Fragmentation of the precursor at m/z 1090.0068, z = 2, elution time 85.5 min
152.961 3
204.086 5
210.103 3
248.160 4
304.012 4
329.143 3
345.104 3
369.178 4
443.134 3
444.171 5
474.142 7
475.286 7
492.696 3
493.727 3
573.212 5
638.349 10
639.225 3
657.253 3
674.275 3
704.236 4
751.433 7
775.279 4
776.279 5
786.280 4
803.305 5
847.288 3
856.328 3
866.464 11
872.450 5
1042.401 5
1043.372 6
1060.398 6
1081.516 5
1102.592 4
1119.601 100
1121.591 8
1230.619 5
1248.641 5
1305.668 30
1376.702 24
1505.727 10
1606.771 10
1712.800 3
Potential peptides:
1. VNDDETEAGEPGVDIYNLTK (confidence 99%)
Modifications: none
Molecular formula: C92H143N23O38
Mass error: +1.2 ppm
Share of listed intensity explained: 81%
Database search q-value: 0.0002
From protein: DNA-directed RNA polymerase subunit beta (rpoB, A0A9E4NJC5)
Order not fixed by the main ion series: V1-D3, P11-V13, N17-L18, T19-K20
Peaks accounted for: 248.160 is y2; 329.143 is b3; 345.104 is int. NDD; 369.178 is int. PGVD; 444.171 is b4; 474.142 is int. NDDE; 475.286 is y4; 573.212 is b5; 638.349 is y5; 751.433 is y6; 786.280 is b7-NH3; 803.305 is b7; 856.328 is b8-H2O; 866.464 is y7; 1042.401 is b10-H2O; 1043.372 is b10-NH3; 1060.398 is b10; 1102.592 is y10-NH3; 1119.601 is y10; 1230.619 is y11-H2O; 1248.641 is y11; 1305.668 is y12; 1376.702 is y13; 1505.727 is y14; 1606.771 is y15

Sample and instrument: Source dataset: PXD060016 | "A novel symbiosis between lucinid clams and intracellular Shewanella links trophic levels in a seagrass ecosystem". Sample details: organism: Loripes orbiculatus with symbionts (Candidatus Thiodiazotropha taylori, Shewanella sp.); material: gill tissue; setting: intertidal seagrass sediment. enzyme=trypsin. How were the spectra acquired? On Q Exactive HF, using HCD.